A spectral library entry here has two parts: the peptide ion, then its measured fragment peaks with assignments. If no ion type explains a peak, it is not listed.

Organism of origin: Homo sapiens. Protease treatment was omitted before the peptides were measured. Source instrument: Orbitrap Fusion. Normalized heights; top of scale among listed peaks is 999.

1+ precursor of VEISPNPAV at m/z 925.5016
mz:286.1763 int:999 <y3>
mz:212.1030 int:430 <int. PN>
mz:497.2722 int:342 <y5>
mz:229.1185 int:225 <b2>
mz:169.0973 int:225 <int. PA>
mz:380.1929 int:171 <int. PNPA>
mz:429.2351 int:131 <b4>
mz:201.1239 int:126 <a2>
mz:299.1354 int:98 <int. SPN>
mz:342.2023 int:90 <b3>
mz:400.2195 int:86 <y4>
mz:584.3052 int:84 <y6>
mz:411.2247 int:75 <b4-H2O>
mz:184.1082 int:72 <int. PN-CO>
mz:309.1570 int:54 <int. PNP>
mz:640.3315 int:52 <b6>
mz:185.0923 int:51 <int. SP>
mz:312.1562 int:46 <int. EIS-H2O>
mz:623.3033 int:44 <b6-NH3>
mz:167.0816 int:41 <int. SP-H2O>
mz:526.2884 int:35 <b5>
mz:480.2461 int:34 <y5-NH3>
mz:791.3940 int:32 <b8-NH3>
mz:283.1403 int:31 <int. NPA>
mz:268.1662 int:30 <y3-H2O>
mz:330.1659 int:27 <int. EIS>
mz:189.1240 int:27 <y2>
mz:622.3198 int:25 <b6-H2O>
mz:508.2780 int:24 <b5-H2O>
mz:382.2097 int:17 <y4-H2O>
mz:383.1930 int:16 <y4-NH3>
mz:157.0973 int:15 <int. SP-CO>
Estimated probability: 99%

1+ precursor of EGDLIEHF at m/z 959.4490
mz:303.1454 int:999 <y2>
mz:302.0984 int:548 <b3>
mz:414.1773 int:384 <y3-H2O>
mz:432.1892 int:340 <y3>
mz:285.1351 int:216 <y2-H2O>
mz:794.3711 int:204 <b7>
mz:766.3721 int:138 <a7>
mz:397.1719 int:91 <b4-H2O>
mz:500.2709 int:85 <a5>
mz:658.3575 int:62 <y5>
mz:510.2542 int:61 <b5-H2O>
mz:941.4340 int:56 <precursor-H2O>
mz:380.1932 int:55 <int. IEH>
mz:528.2643 int:42 <b5>
mz:776.3605 int:37 <b7-H2O>
mz:545.2704 int:31 <y4>
Estimated probability: 99%

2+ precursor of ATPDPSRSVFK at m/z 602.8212
mz:820.4685 int:999 <y7>
mz:516.7781 int:414 <y9++>
mz:410.7381 int:353 <y7++>
mz:1032.5483 int:288 <y9>
mz:129.1023 int:143 <y1-H2O>
mz:213.0873 int:142 <int. PD>
mz:935.4955 int:137 <y8>
mz:147.1129 int:106 <y1>
mz:185.0924 int:90 <int. PS>
mz:145.0972 int:83 <a2>
mz:674.3615 int:78 <int. PSRSVF>
mz:130.0864 int:71 <y1-NH3>
mz:803.4442 int:64 <y7-NH3>
mz:173.0924 int:60 <b2>
mz:802.4590 int:55 <y7-H2O>
mz:529.7623 int:53 <b10++>
mz:120.0806 int:48 <Imm-F>
mz:567.3016 int:43 <y10++>
mz:294.1811 int:39 <y2>
mz:723.4152 int:37 <y6>
mz:527.2948 int:37 <int. PSRSV>
mz:468.2502 int:30 <y8++>
mz:1058.5356 int:18 <b10>
mz:508.2645 int:16 <y9-NH3++>
mz:314.1340 int:14 <int. TPD>
Estimated probability: 99%

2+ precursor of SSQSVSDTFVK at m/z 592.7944
mz:696.3568 int:999 <y6>
mz:882.4580 int:924 <y8>
mz:795.4246 int:373 <y7>
mz:494.2990 int:277 <y4>
mz:496.7572 int:232 <y9-H2O++>
mz:993.4888 int:202 <y9-NH3>
mz:147.0763 int:170 <a2>
mz:147.1128 int:167 <y1>
mz:246.1816 int:161 <y2>
mz:609.3259 int:157 <y5>
mz:304.1144 int:153 <int. SDT>
mz:372.1516 int:151 <b4-H2O>
mz:286.1031 int:140 <b3-NH3>
mz:864.4467 int:132 <y8-H2O>
mz:216.0976 int:123 <int. SQ>
mz:198.0874 int:121 <int. SQ-H2O>
mz:175.0712 int:119 <b2>
mz:393.2495 int:115 <y3>
mz:472.2051 int:89 <b5-NH3>
mz:157.0608 int:82 <b2-H2O>
mz:451.1820 int:80 <int. SDTF>
mz:120.0807 int:75 <Imm-F>
mz:129.1023 int:75 <y1-H2O>
mz:285.1191 int:73 <b3-H2O>
mz:1010.5209 int:67 <y9>
mz:130.0864 int:43 <y1-NH3>
mz:471.2194 int:39 <b5-H2O>
mz:390.1617 int:34 <b4>
mz:187.1071 int:34 <int. SV>
mz:249.1242 int:32 <int. TF>
Estimated probability: 99%